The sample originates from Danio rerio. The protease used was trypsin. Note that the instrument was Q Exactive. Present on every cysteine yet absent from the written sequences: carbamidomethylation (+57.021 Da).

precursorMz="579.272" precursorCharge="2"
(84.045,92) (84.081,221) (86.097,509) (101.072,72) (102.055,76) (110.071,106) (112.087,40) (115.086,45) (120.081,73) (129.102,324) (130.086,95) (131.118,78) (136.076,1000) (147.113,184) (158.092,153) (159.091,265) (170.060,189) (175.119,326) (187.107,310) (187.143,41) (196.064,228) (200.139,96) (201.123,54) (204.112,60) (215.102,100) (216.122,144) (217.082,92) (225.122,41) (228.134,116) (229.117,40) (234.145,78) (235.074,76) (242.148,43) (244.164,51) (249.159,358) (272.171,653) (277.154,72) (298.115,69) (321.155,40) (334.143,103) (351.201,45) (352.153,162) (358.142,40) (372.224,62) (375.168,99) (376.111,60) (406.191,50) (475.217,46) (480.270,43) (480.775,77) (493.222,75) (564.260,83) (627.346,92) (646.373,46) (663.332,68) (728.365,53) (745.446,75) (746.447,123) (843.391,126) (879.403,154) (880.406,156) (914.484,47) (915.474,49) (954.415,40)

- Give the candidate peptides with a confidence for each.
  WQDVQNDPR (confidence 99%)

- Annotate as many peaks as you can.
  84.045 immonium Q-NH3; 101.072 immonium Q; 112.087 immonium R-NH3; 158.092 y1-NH3; 159.091 immonium W; 175.119 y1; 272.171 y2; 298.115 b2-NH3; 728.365 y6; 843.391 y7; 954.415 y8-NH3

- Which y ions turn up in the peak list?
  y1, y2, y6 and y7.

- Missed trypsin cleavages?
  No, none.

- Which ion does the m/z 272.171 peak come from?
  The peak at m/z 272.171 is the ion y2, which here means the last 2 residues (PR), charge 1+.